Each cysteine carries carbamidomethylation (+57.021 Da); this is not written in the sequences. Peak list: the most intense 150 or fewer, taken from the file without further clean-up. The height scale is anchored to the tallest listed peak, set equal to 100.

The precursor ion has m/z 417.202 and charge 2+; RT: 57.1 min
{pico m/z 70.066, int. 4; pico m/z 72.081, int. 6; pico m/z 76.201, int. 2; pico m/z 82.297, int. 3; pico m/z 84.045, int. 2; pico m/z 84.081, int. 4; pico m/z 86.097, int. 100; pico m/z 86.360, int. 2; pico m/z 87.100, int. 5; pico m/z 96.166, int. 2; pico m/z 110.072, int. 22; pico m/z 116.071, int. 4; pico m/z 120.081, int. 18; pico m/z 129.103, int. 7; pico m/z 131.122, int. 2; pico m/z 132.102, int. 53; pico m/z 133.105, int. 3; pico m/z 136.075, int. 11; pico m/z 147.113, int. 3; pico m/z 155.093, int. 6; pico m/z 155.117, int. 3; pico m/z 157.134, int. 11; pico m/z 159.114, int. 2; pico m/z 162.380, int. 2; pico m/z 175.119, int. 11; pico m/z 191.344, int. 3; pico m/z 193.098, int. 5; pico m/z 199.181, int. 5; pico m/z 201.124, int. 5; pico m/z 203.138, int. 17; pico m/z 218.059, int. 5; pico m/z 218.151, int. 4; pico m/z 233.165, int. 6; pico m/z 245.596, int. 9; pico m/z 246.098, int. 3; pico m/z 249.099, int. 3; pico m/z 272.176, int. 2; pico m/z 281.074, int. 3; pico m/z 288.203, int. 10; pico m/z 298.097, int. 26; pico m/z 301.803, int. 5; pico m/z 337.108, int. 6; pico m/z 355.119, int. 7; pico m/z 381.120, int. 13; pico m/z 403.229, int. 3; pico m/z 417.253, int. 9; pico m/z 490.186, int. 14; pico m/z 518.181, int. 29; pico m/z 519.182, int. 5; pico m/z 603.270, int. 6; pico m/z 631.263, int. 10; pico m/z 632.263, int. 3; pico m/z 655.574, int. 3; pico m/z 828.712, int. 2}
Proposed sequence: HCGYLAL (confidence 95%)
Intensity explained: 66%
Backbone bonds with an ion: 5 of 6
Measured neutral mass: 832.389 Da
Order taken from the database: H1-C2
Annotation: 86.097 -> imm L/I | 87.100 -> imm L/I isotope | 110.072 -> imm H | 132.102 -> y(1) | 133.105 -> y(1) isotope | 136.075 -> imm Y | 203.138 -> y(2) | 218.059 -> int. CG | 298.097 -> b(2) | 337.108 -> b(3)-H2O | 355.119 -> b(3) | 381.120 -> int. CGY | 490.186 -> a(4) | 518.181 -> b(4) | 519.182 -> b(4) isotope | 603.270 -> a(5) | 631.263 -> b(5) | 632.263 -> b(5) isotope

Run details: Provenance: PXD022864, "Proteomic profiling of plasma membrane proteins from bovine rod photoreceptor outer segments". Species in the dataset: Bos taurus and Mus musculus. Recorded for this sample: material: retina serial section; section number: 5. Proteins were proteolysed with trypsin. Instrument and fragmentation method: Q Exactive HF, HCD.